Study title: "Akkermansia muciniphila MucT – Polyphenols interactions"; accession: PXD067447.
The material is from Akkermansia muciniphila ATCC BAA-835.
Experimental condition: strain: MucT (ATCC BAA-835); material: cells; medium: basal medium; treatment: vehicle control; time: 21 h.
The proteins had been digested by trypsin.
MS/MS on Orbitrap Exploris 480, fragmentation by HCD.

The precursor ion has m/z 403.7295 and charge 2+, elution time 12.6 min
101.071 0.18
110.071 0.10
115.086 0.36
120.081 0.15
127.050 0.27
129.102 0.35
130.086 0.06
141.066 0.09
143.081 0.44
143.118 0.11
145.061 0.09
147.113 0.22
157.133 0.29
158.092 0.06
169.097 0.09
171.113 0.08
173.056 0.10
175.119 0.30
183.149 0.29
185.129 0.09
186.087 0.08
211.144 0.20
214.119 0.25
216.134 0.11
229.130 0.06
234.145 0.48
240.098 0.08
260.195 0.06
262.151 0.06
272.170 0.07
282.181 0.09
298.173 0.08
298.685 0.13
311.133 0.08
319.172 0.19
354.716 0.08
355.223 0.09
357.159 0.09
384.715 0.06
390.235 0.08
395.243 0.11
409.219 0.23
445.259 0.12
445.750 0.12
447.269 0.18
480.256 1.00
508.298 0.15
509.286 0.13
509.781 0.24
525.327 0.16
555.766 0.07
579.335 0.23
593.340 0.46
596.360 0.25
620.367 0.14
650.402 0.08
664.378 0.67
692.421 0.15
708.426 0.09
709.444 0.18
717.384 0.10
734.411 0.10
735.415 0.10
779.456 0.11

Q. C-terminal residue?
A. R (arginine).

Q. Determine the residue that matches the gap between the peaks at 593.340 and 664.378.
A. Here the gap is 71.038, a match for alanine (A) with its residue mass of 71.037.

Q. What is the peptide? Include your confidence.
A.
1. AAAIAYAR (0.99)

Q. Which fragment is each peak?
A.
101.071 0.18 n/a
110.071 0.10 n/a
115.086 0.36 a2+
120.081 0.15 n/a
127.050 0.27 n/a
129.102 0.35 n/a
130.086 0.06 n/a
141.066 0.09 n/a
143.081 0.44 b2+
143.118 0.11 n/a
145.061 0.09 n/a
147.113 0.22 n/a
157.133 0.29 n/a
158.092 0.06 y1-NH3+
169.097 0.09 n/a
171.113 0.08 n/a
173.056 0.10 n/a
175.119 0.30 y1+
183.149 0.29 n/a
185.129 0.09 n/a
186.087 0.08 n/a
211.144 0.20 n/a
214.119 0.25 b3+
216.134 0.11 n/a
229.130 0.06 y2-NH3+
234.145 0.48 n/a
240.098 0.08 n/a
260.195 0.06 n/a
262.151 0.06 n/a
272.170 0.07 n/a
282.181 0.09 n/a
298.173 0.08 n/a
298.685 0.13 n/a
311.133 0.08 n/a
319.172 0.19 n/a
354.716 0.08 n/a
355.223 0.09 n/a
357.159 0.09 n/a
384.715 0.06 n/a
390.235 0.08 n/a
395.243 0.11 n/a
409.219 0.23 y3+
445.259 0.12 n/a
445.750 0.12 n/a
447.269 0.18 n/a
480.256 1.00 y4+
508.298 0.15 n/a
509.286 0.13 n/a
509.781 0.24 n/a
525.327 0.16 n/a
555.766 0.07 n/a
579.335 0.23 n/a
593.340 0.46 y5+
596.360 0.25 n/a
620.367 0.14 n/a
650.402 0.08 n/a
664.378 0.67 y6+
692.421 0.15 n/a
708.426 0.09 n/a
709.444 0.18 n/a
717.384 0.10 n/a
734.411 0.10 n/a
735.415 0.10 y7+
779.456 0.11 n/a

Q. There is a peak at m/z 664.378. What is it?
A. At m/z 664.378: y6+, corresponding to the last 6 residues (AIAYAR), charge 1+.

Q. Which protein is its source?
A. Uncharacterized oxidoreductase YghA (Amuc_0777, B2UQ76), residues 69 to 76.

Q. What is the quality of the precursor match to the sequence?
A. The m/z calculates to 403.7296, so the error is -0.2 ppm.

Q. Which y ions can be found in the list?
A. y1, y3, y4, y5, y6 and y7.